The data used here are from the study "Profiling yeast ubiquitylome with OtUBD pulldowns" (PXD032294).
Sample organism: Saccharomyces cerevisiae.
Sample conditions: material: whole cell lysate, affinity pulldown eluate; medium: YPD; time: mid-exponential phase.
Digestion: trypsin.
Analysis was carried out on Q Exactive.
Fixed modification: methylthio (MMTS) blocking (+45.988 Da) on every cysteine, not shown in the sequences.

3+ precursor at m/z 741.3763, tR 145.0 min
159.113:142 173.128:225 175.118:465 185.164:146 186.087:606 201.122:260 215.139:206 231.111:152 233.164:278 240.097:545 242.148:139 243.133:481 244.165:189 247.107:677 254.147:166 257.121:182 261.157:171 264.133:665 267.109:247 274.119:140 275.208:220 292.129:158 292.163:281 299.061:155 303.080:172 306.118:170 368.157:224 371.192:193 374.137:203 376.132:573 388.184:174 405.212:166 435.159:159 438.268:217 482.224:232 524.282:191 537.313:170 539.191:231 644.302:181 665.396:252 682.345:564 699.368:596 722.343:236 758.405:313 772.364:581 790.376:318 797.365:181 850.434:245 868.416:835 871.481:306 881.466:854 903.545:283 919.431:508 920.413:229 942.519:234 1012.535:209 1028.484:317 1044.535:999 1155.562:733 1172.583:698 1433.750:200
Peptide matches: {"QYLEQQFLQYTDNLYKK": "confident"}
Modifications: none
Molecular formula: C103H152N24O31
Calculated monoisotopic mass: 2221.1055 Da
Precursor mass error: +0.7 ppm
Explained intensity: 37%
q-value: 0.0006
From protein: Nucleoporin NIC96 (NIC96, P34077)
Neutral mass: 2221.107 Da
Peak identities:
159.113 142 none
173.128 225 none
175.118 465 none
185.164 146 none
186.087 606 none
201.122 260 none
215.139 206 none
231.111 152 none
233.164 278 none
240.097 545 none
242.148 139 none
243.133 481 none
244.165 189 none
247.107 677 none
254.147 166 none
257.121 182 none
261.157 171 none
264.133 665 a(2)
267.109 247 none
274.119 140 b(2)-H2O
275.208 220 y(2)
292.129 158 b(2)
292.163 281 none
299.061 155 none
303.080 172 none
306.118 170 none
368.157 224 none
371.192 193 internal LEQ
374.137 203 none
376.132 573 none
388.184 174 b(3)-NH3
405.212 166 b(3)
435.159 159 none
438.268 217 y(3)
482.224 232 none
524.282 191 none
537.313 170 none
539.191 231 none
644.302 181 b(5)-H2O
665.396 252 y(5)
682.345 564 none
699.368 596 none
722.343 236 none
758.405 313 none
772.364 581 b(6)-H2O
790.376 318 b(6)
797.365 181 none
850.434 245 none
868.416 835 none
871.481 306 none
881.466 854 y(7)
903.545 283 none
919.431 508 b(7)-H2O
920.413 229 b(7)-NH3
942.519 234 none
1012.535 209 none
1028.484 317 none
1044.535 999 y(8)
1155.562 733 y(9)-NH3
1172.583 698 y(9)
1433.750 200 none